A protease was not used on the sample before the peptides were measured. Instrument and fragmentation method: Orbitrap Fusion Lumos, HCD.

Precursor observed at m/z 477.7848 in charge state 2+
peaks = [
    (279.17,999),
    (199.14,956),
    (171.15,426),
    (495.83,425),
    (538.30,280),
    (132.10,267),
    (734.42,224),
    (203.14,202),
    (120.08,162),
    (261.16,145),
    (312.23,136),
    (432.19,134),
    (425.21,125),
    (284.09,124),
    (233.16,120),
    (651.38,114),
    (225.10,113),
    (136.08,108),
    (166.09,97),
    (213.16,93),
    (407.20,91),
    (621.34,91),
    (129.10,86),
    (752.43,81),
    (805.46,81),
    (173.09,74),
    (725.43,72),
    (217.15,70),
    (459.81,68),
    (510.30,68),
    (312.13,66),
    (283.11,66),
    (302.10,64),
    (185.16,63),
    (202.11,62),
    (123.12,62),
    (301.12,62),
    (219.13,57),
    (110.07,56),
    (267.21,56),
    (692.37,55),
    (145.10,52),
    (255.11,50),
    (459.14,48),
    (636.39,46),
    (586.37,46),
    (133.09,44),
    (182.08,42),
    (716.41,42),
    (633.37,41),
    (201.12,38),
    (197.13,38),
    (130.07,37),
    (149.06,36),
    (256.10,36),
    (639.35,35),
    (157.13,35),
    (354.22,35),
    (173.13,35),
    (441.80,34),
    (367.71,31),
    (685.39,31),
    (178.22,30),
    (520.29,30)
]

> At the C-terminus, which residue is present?
It is leucine or isoleucine (L/I).

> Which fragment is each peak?
110.07 imm. H, 132.10 y1, 203.14 y2, 225.10 b2, 312.13 b3, 367.71 b7-H2O(2+), 407.20 b4-H2O, 425.21 b4, 510.30 a5, 520.29 b5-H2O, 538.30 b5, 633.37 b6-H2O, 651.38 b6, 734.42 b7-H2O, 752.43 b7, 805.46 b8-H2O

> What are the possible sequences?
1. SHSLILTAL 0.99

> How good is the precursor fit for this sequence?
With a calculated m/z of 477.7846, the error comes to +0.5 ppm.